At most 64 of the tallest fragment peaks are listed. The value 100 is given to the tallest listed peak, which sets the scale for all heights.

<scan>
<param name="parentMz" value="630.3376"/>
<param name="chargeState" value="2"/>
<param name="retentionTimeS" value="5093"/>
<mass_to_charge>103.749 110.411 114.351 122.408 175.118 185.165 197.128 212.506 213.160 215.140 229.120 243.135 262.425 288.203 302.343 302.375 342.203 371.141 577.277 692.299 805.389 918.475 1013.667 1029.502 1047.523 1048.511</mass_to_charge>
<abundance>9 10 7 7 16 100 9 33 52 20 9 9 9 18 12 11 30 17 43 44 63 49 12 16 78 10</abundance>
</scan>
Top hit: LVEILDC(cam)EIR (99%)
Chemical formula: C54H94N14O18S
Mass error: +1.2 ppm
Matched intensity: 79%
Cleavages seen: 7 of 9
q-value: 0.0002
Organism: Saccharomyces cerevisiae
Peak identities: 185.165 (a2); 1047.523 (y8); 805.389 (y6); 213.160 (b2); 918.475 (y7); 692.299 (y5); 577.277 (y4); 342.203 (b3); 215.140 (int. EI-CO); 288.203 (y2); 175.118 (y1); 1029.502 (y8-H2O); 243.135 (int. EI); 229.120 (int. VE)

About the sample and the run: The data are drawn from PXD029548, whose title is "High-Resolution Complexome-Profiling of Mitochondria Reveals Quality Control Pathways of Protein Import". organism=Saccharomyces cerevisiae. Experimental condition: material: isolated mitochondria; extract: digitonin-solubilised protein complexes, blue native gel slice; fraction: gel slice 113. The enzyme used for digestion was trypsin. Spectra from Orbitrap Exploris 480.